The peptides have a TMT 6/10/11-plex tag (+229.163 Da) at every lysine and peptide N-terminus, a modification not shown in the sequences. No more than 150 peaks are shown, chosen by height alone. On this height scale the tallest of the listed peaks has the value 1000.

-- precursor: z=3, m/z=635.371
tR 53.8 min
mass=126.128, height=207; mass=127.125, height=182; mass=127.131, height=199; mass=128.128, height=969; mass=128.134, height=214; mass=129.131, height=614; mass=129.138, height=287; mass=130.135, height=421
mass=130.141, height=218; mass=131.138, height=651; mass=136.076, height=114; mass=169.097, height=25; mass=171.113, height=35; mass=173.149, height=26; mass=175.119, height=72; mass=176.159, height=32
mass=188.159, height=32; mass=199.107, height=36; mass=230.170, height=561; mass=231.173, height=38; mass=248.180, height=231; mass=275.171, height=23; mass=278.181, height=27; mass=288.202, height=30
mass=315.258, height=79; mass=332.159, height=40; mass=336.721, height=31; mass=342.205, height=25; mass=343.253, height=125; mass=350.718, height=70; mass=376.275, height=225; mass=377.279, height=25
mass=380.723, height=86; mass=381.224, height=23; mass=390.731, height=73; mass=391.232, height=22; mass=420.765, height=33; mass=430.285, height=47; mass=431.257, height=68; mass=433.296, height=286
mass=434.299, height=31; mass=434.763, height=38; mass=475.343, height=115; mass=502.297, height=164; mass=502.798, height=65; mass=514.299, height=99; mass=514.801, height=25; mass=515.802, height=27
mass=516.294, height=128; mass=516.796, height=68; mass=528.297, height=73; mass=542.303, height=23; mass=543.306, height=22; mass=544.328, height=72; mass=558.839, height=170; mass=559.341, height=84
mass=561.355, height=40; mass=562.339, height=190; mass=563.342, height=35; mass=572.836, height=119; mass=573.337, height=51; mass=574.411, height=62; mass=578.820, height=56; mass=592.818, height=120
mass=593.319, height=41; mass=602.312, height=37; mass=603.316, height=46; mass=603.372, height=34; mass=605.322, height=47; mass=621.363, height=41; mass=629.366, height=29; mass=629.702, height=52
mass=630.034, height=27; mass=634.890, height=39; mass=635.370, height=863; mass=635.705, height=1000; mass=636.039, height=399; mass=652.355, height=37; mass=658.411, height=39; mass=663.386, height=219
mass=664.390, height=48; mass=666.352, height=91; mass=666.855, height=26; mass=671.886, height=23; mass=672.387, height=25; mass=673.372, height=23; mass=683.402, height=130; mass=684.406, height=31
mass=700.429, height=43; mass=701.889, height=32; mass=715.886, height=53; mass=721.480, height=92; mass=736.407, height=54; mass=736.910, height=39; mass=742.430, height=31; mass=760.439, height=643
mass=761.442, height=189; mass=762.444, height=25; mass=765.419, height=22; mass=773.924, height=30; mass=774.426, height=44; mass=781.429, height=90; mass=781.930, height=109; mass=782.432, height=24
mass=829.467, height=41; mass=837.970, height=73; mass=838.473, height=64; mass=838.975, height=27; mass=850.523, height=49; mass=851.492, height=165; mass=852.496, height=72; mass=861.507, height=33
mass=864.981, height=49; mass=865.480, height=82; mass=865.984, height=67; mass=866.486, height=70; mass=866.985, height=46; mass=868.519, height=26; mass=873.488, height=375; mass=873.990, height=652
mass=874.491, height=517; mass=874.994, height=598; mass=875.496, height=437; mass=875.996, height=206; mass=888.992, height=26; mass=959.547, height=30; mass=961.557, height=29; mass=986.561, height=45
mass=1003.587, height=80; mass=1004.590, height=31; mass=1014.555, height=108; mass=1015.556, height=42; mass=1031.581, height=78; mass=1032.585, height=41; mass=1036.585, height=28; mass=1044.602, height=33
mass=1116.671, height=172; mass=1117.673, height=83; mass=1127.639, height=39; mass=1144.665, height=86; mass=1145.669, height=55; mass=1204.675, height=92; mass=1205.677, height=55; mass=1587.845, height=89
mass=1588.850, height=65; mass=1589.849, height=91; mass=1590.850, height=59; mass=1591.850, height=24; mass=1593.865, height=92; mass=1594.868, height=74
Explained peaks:
  376.275 y1
  433.296 y2
  562.339 y3
  663.386 y4
  760.439 y5
  380.723 y5(2+)
  1036.585 y7
  1204.675 y9
  781.429 y12(2+)
  343.253 b1
  430.285 b2
  544.328 b3
  700.429 b4
  350.718 b4(2+)
  868.519 b6
  434.763 b6(2+)
  1031.581 b7
  516.294 b7(2+)
  1144.665 b8
  572.836 b8(2+)
  621.363 b9(2+)
  671.886 b10(2+)
  736.407 b11(2+)
  742.430 y5-H2O
  683.402 b4-NH3
  342.205 b4-NH3(2+)
  390.731 b5-NH3(2+)
  851.492 b6-NH3
  1014.555 b7-NH3
  1127.639 b8-NH3
  315.258 a1
  1003.587 a7
  1116.671 a8
  629.366 precursor-H2O(3+)
  635.370 precursor(3+)
  169.097 int(PA)
  171.113 int(PT-CO)
  199.107 int(PT)
  332.159 int(PAY)
  136.076 imm(Y)
  230.170 whole tag
  126.128 reporter
  127.125 reporter
  127.131 reporter
  128.128 reporter
  128.134 reporter
  129.131 reporter
  129.138 reporter
  130.135 reporter
  130.141 reporter
  131.138 reporter
  231.173 whole tag iso1
  377.279 y1 iso1
  381.224 y5(2+) iso1
  391.232 b5-NH3(2+) iso1
  434.299 y2 iso1
  516.796 b7(2+) iso1
  563.342 y3 iso1
  573.337 b8(2+) iso1
  629.702 precursor-H2O(3+) iso1
  630.034 precursor-H2O(3+) iso2
  635.705 precursor(3+) iso1
  636.039 precursor(3+) iso2
  664.390 y4 iso1
  672.387 b10(2+) iso1
  684.406 b4-NH3 iso1
  736.910 b11(2+) iso1
  761.442 y5 iso1
  762.444 y5 iso2
  781.930 y12(2+) iso1
  782.432 y12(2+) iso2
  852.496 b6-NH3 iso1
  1004.590 a7 iso1
  1015.556 b7-NH3 iso1
  1032.585 b7 iso1
  1117.673 a8 iso1
  1145.669 b8 iso1
  1205.677 y9 iso1
Assignment: LSNRPAYLPTEGK
Match probability: 99%
Alternative assignments: none found
Modifications: only the fixed ones | Elemental formula: C80[13C]8H144N20[15N]2O24 | Calculated mass: 1903.0933 Da | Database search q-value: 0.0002 | Protein: Alpha-actinin, sarcomeric (Actn, P18091) | Position in protein: 379-391 | Protein's organism: Drosophila melanogaster | Measured neutral mass: 1903.091 Da | Residues whose order the peaks leave open: P5-A6

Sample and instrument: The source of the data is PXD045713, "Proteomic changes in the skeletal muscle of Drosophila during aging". Organism: Drosophila melanogaster. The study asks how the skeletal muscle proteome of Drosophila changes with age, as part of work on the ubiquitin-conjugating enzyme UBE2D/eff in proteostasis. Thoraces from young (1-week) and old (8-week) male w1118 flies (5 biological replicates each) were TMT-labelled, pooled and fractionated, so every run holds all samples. Recorded for this sample: run type: fraction series; strain: w1118; material: thorax (skeletal muscle), male; mixed conditions: age 1 week and 8 weeks; fraction: 2. The digestion used trypsin. The mass spectrometer used was Orbitrap Fusion, with HCD as the fragmentation method.